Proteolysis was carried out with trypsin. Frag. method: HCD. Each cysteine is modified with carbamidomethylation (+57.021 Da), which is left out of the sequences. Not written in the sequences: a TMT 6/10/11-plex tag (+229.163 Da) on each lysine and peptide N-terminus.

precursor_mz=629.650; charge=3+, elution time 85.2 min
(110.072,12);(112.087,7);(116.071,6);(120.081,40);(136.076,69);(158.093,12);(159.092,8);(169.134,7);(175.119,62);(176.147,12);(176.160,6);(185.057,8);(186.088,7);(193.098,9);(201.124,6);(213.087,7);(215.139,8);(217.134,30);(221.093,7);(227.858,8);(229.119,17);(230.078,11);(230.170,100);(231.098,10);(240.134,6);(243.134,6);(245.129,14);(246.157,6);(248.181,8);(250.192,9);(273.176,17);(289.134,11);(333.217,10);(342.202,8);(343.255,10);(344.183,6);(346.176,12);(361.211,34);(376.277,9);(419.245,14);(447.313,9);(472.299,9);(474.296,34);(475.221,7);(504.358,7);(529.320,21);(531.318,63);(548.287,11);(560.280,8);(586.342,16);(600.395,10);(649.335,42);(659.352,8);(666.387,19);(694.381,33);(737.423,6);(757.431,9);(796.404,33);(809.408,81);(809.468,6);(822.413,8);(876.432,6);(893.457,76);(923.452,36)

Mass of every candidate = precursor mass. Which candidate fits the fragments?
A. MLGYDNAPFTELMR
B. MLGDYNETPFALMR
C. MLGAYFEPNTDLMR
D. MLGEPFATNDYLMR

Choice A (MLGYDNAPFTELMR). The b and y ions that match come to 12 for A, 7 for B, 5 for C and 5 for D.

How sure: very strong
Interpreted peaks: 112.087 immonium R-NH3; 120.081 immonium F; 136.076 immonium Y; 158.093 y1-NH3; 175.119 y1; 186.088 internal-NA; 193.098 internal-GY-CO; 213.087 internal-TE-H2O; 215.139 internal-EL-CO; 217.134 internal-PF-CO; 221.093 internal-GY; 230.078 internal-DN; 230.170 cleaved tag; 231.098 internal-TE; 243.134 internal-EL; 245.129 internal-PF; 289.134 y2-NH3; 333.217 a1; 344.183 internal-TEL; 346.176 internal-PFT; 361.211 b1; 419.245 y3; 474.296 b2; 475.221 internal-PFTE; 531.318 b3; 548.287 y4; 649.335 y5; 666.387 a4; 694.381 b4; 796.404 y6; 809.408 b5; 876.432 y7-NH3; 893.457 y7; 923.452 b6